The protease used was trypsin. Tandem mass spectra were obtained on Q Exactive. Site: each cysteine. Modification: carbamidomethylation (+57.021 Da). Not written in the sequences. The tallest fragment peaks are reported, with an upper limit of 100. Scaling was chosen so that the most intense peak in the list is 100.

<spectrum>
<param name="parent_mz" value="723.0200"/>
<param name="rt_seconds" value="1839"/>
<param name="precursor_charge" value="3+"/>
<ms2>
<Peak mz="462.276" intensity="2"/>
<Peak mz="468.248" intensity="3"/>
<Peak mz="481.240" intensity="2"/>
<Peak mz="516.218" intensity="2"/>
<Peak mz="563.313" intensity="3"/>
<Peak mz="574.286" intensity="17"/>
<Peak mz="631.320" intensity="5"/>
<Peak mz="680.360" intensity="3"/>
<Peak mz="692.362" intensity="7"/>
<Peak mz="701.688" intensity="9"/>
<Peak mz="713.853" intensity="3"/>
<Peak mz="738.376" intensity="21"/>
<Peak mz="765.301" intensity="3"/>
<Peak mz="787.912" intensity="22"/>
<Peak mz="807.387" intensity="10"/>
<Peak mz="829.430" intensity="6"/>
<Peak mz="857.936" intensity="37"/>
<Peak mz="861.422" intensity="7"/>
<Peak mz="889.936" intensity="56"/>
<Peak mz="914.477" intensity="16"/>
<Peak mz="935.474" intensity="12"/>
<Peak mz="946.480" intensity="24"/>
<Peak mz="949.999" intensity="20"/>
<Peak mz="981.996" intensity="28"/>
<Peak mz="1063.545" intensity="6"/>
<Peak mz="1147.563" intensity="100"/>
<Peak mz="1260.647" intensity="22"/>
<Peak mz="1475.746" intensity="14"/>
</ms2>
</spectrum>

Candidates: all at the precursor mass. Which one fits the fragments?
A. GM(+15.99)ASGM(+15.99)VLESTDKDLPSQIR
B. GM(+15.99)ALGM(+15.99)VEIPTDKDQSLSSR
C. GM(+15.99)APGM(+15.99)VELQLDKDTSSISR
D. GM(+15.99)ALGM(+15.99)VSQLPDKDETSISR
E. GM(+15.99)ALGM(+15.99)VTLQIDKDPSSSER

Candidate D.

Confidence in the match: 99%
Assigned peaks: y(4) at 462.276 | y(5) at 563.313 | y(6) at 692.362 | y(7) at 807.387 | y(8) at 935.474 | y(8)^2 at 468.248 | y(10) at 1147.563 | y(10)^2 at 574.286 | y(11) at 1260.647 | y(13) at 1475.746 | y(13)^2 at 738.376 | y(14)^2 at 787.912 | y(15)^2 at 861.422 | y(16)^2 at 889.936 | y(17)^2 at 946.480 | y(17)^3 at 631.320 | y(18)^2 at 981.996 | y(15)-CH4SO^2 at 829.430 | y(16)-CH4SO^2 at 857.936 | y(17)-CH4SO^2 at 914.477 | y(18)-CH4SO^2 at 949.999 | p-CH4SO^3 at 701.688